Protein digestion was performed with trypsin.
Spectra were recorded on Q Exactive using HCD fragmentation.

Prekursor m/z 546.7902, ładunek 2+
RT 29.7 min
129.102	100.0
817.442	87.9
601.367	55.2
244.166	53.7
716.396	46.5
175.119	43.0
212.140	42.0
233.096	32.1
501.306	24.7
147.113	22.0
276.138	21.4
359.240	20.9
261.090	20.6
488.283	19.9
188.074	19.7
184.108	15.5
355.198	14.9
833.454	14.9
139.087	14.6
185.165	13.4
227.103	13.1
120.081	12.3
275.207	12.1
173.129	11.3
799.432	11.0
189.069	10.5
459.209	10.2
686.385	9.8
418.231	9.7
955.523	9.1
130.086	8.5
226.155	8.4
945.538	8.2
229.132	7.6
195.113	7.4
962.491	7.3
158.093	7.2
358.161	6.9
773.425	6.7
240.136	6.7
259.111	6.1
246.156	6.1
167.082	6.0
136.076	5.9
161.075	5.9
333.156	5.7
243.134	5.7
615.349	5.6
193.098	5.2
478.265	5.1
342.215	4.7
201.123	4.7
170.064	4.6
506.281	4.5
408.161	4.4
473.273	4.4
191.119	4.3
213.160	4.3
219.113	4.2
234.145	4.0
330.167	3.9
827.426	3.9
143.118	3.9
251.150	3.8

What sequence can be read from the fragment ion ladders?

Neutral mass 1091.566 Da (precursor m/z 546.7902, 2+).

y series, C-terminal residue first, counted from water plus a proton (19.018):
y1 175.119: +156.101 = R
y2 246.156: +71.037 = A
y3 359.240: +113.084 = L/I
y4 488.283: +129.043 = E
y5 601.367: +113.084 = L/I
y6 716.396: +115.029 = D
y7 817.442: +101.046 = T
y8 945.538: +128.096 = K
Delta (MH+ - last y): 147.04 = M(+15.99)

The matched peptide reads M(+15.99)KTDIEIAR and has a calculated mass of 1091.564 Da. Caveat: nothing in these steps tells L from I.

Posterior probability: 99%
Peak annotations:
mz,ion
817.442,y7
601.367,y5
716.396,y6
175.119,y1
212.140,b2-CH4SO
276.138,b2
359.240,y3
488.283,y4
799.432,y7-H2O
459.209,internal-TDIE
945.538,y8
229.132,y2-NH3
158.093,y1-NH3
358.161,internal-DIE
259.111,b2-NH3
246.156,y2
342.215,y3-NH3
473.273,y8++
330.167,internal-TDI
Another precursor seems to contribute: MEFANPEKK (2+), giving y1 147.113, b2 261.090, y2 275.207, b3 408.161, y4 501.306, y5 615.349, y6 686.385, y7 833.454, y8 962.491